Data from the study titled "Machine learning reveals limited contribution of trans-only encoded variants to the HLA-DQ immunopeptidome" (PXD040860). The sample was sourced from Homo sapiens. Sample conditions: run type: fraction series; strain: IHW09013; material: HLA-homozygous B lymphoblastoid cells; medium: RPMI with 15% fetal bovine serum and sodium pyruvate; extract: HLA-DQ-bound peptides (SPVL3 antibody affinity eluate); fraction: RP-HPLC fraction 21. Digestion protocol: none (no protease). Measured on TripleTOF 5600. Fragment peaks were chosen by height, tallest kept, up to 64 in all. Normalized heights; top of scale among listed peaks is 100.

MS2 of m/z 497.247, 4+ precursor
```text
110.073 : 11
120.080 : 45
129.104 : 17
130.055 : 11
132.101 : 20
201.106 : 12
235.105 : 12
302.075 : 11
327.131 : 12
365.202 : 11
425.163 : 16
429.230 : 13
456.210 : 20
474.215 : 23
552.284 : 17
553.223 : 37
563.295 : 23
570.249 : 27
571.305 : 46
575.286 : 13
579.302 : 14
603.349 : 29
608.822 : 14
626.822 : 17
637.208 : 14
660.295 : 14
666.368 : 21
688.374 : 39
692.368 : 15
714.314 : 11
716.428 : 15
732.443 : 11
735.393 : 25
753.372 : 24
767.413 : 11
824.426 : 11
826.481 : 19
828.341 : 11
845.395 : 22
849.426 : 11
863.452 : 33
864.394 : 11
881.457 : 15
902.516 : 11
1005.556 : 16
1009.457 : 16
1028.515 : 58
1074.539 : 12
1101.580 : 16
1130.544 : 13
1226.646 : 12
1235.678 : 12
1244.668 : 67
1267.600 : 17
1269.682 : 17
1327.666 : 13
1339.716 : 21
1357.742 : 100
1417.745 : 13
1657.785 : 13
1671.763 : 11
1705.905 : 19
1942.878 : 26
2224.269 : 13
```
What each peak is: {"110.073": "immonium H", "120.080": "immonium F", "132.101": "y(1)", "327.131": "internal PDN", "456.210": "b(4)", "552.284": "y(5)-NH3", "553.223": "b(5)-NH3", "570.249": "b(5)", "571.305": "y(10)++", "626.822": "y(11)-NH3++", "666.368": "y(6)", "735.393": "y(7)-H2O", "753.372": "y(7)", "828.341": "b(7)-NH3", "845.395": "b(7)", "863.452": "y(8)-H2O", "864.394": "y(8)-NH3", "881.457": "y(8)", "1028.515": "y(9)", "1269.682": "y(11)"}
Top candidate: DKPDNFQLFQSPHGKDL
How sure: 99%
Modifications: none | Chemical formula: C89H132N24O28 | Calculated monoisotopic mass: 1984.9643 Da | Protein match: Serotransferrin (TF, Q29443) | Observed mass: 1984.959 Da